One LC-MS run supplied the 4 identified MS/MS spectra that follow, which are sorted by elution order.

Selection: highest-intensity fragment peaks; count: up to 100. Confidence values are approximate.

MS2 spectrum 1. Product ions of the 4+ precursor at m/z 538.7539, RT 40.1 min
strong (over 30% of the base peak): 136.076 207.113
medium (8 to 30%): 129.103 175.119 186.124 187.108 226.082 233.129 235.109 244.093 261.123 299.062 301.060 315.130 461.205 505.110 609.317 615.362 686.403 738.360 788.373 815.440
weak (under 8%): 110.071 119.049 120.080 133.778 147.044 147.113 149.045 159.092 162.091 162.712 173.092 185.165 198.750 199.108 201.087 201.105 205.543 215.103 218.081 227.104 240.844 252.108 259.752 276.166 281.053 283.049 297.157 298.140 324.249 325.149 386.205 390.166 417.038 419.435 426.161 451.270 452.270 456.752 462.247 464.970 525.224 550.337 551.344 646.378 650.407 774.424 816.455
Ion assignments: y1 = 175.119; y2 = 276.166; y3 = 462.247; y4 = 609.317; y5 = 738.360; y12(2+) = 788.373; b2 = 235.109; a2 = 207.113; AE-CO internal = 173.092; AE internal = 201.087; EN-H2O internal = 226.082; EN internal = 244.093; HN internal = 252.108; AEN internal = 315.130; imm. H = 110.071; imm. F = 120.080; imm. Y = 136.076; imm. W = 159.092
Best hit: YAENVPHNMTEKEFWTR (0.90)
Molecular formula: C96H138N26O29S; Precursor mass error: +1.0 ppm

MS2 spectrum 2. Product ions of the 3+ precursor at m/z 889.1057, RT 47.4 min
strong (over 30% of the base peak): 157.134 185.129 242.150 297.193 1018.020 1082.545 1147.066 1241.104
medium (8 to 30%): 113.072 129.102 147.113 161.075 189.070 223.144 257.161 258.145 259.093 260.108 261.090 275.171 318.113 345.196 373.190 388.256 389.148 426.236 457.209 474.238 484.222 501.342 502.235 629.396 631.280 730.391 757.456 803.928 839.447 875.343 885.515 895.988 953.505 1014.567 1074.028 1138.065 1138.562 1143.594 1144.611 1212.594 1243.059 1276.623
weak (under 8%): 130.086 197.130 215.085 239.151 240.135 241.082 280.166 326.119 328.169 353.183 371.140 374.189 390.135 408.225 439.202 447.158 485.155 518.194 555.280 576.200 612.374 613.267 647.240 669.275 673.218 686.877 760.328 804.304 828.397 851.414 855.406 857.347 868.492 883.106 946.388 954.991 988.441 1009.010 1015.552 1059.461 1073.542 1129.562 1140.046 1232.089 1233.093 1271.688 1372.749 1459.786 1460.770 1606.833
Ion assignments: y1 = 147.113; y2 = 275.171; y3 = 388.256; y4 = 501.342; y5 = 629.396; y6 = 757.456; y7 = 885.515; y8 = 1014.567; y9 = 1143.594; y10 = 1271.688; y11 = 1372.749; y11(2+) = 686.877; y12 = 1459.786; y12(2+) = 730.391; y13 = 1606.833; y13(2+) = 803.928; y14(2+) = 839.447; y15(2+) = 895.988; y16(2+) = 953.505; y17(2+) = 1018.020; y18(2+) = 1082.545; y19(2+) = 1147.066; y20(2+) = 1212.594; y21(2+) = 1241.104; y22(2+) = 1276.623; y22(3+) = 851.414; b2 = 185.129; b3 = 242.150; b4 = 373.190; b5 = 502.235; b6 = 631.280; b7 = 760.328; b8 = 875.343; b9 = 988.441; b10 = 1059.461; y1-H2O = 129.102; y1-NH3 = 130.086; y2-H2O = 257.161; y2-NH3 = 258.145; y5-NH3 = 612.374; y7-NH3 = 868.492; y17-H2O(2+) = 1009.010; y18-H2O(2+) = 1073.542; y18-NH3(2+) = 1074.028; y19-H2O(2+) = 1138.065; y19-NH3(2+) = 1138.562; y21-H2O(2+) = 1232.089; b5-H2O = 484.222; b6-H2O = 613.267; b8-H2O = 857.347; a2 = 157.134; a4 = 345.196; a5 = 474.238; prec-H2O(3+) = 883.106; GM-CO internal = 161.075; GM internal = 189.070; EE-H2O internal = 241.082; EE internal = 259.093; AGM internal = 260.108; ME internal = 261.090; GME internal = 318.113; AGME internal = 389.148; MEE internal = 390.135; GMEE internal = 447.158
Best hit: LAGMEEEDLAFSTKEEQQQLLQK (0.99)
Molecular formula: C114H185N29O42S; Precursor mass error: +0.0 ppm

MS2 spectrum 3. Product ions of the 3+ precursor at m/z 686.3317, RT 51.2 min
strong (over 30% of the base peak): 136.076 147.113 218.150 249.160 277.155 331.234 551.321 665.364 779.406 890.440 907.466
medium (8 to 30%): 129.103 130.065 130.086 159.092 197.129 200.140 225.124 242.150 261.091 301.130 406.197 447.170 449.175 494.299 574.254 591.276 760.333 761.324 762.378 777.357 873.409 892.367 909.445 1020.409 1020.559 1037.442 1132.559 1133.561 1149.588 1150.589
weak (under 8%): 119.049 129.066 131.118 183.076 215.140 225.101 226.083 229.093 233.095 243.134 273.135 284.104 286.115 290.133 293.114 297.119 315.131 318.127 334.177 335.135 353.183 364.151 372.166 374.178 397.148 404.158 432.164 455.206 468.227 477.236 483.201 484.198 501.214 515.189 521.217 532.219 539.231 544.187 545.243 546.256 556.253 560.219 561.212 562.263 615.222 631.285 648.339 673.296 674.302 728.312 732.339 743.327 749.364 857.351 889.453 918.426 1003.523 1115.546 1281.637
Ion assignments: y1 = 147.113; y2 = 218.150; y3 = 331.234; y4 = 494.299; y5 = 551.321; y6 = 665.364; y7 = 779.406; y8 = 907.466; y9 = 1020.559; y10 = 1149.588; b2 = 277.155; b3 = 406.197; b4 = 477.236; b5 = 591.276; b6 = 777.357; b8 = 1037.442; y1-H2O = 129.103; y1-NH3 = 130.086; y2-H2O = 200.140; y6-NH3 = 648.339; y7-NH3 = 762.378; y8-NH3 = 890.440; y9-NH3 = 1003.523; y10-NH3 = 1132.559; b5-NH3 = 574.254; b6-NH3 = 760.333; b8-NH3 = 1020.409; a2 = 249.160; a6 = 749.364; EL-CO internal = 215.140; EL-H2O internal = 225.124; NN internal = 229.093; ME-CO internal = 233.095; LQ internal = 242.150; EL internal = 243.134; ME internal = 261.091; NW-CO internal = 273.135; NNG internal = 286.115; WM-CO internal = 290.133; YE internal = 293.114; EAN-H2O internal = 297.119; NW internal = 301.130; EAN internal = 315.131; WM internal = 318.127; GYI internal = 334.177; NGY internal = 335.135; YEA internal = 364.151; ANW internal = 372.166; MEL internal = 374.178; WME internal = 447.170; NNGY internal = 449.175; NWME internal = 561.212; imm. Y = 136.076; imm. W = 159.092; y10-NH3 13C = 1133.561; y10 13C = 1150.589
Best hit: LYEANWMELQNNGYIAK (0.99)
Molecular formula: C93H137N23O28S; Precursor mass error: +0.4 ppm

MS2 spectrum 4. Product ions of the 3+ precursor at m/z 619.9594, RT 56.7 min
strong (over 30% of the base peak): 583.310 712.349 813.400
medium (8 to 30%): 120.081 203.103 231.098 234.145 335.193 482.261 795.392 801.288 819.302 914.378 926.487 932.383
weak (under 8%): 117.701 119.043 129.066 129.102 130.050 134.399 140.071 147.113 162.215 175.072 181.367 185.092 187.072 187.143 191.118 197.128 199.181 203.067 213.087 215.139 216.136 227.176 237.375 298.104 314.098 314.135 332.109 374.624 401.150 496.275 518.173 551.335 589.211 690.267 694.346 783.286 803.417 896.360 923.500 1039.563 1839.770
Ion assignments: y1 = 147.113; y2 = 234.145; y3 = 335.193; y4 = 482.261; y5 = 583.310; y6 = 712.349; y7 = 813.400; y8 = 926.487; y9 = 1039.563; b2 = 203.067; b3 = 332.109; b5 = 518.173; b6 = 589.211; b8 = 819.302; b9 = 932.383; y1-H2O = 129.102; y2-H2O = 216.136; y6-H2O = 694.346; y7-H2O = 795.392; b3-H2O = 314.098; b8-H2O = 801.288; b9-H2O = 914.378; a2 = 175.072; EG internal = 187.072; IT-CO internal = 187.143; IT-H2O internal = 197.128; LI-CO internal = 199.181; TE-CO internal = 203.103; TE-H2O internal = 213.087; IT internal = 215.139; LI internal = 227.176; TE internal = 231.098; imm. F = 120.081
Best hit: N(deam)SEGEATELITETFTSK (0.99)
Molecular formula: C78H124N18O34; Precursor mass error: +2.0 ppm

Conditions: The sample material stems from Homo sapiens. The protease here was trypsin. The fragmentation method was HCD.